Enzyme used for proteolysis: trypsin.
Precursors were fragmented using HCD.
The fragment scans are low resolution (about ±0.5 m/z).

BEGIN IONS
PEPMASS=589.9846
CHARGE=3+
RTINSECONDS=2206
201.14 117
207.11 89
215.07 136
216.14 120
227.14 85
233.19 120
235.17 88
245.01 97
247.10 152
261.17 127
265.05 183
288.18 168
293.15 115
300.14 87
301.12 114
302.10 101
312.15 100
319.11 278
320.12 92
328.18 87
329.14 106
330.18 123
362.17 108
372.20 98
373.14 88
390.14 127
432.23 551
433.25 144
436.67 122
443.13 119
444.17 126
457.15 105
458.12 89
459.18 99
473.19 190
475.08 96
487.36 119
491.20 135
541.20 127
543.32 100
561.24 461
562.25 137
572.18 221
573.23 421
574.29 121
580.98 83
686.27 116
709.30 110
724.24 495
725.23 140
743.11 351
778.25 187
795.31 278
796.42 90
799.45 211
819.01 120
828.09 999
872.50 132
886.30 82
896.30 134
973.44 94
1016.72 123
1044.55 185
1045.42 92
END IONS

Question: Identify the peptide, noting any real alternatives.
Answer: LGITRPAYTAYELGSR - 99%

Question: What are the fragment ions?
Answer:
301.12: y3-H2O
319.11: y3
432.23: y4
433.25: y4 isotope
436.67: b8^2
487.36: b9^2
541.20: b5
561.24: y5
562.25: y5 isotope
709.30: b7
724.24: y6
725.23: y6 isotope
743.11: y13^2
795.31: y7
796.42: y7 isotope
799.45: y14^2
828.09: y15^2
872.50: b8
896.30: y8
973.44: b9
1044.55: b10
1045.42: b10 isotope

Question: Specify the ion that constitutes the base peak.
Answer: m/z 828.09, ion y15^2, the last 15 residues (GITRPAYTAYELGSR), charge 2+.

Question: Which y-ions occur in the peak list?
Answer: y3, y4, y5, y6, y7, y8, y13, y14 and y15.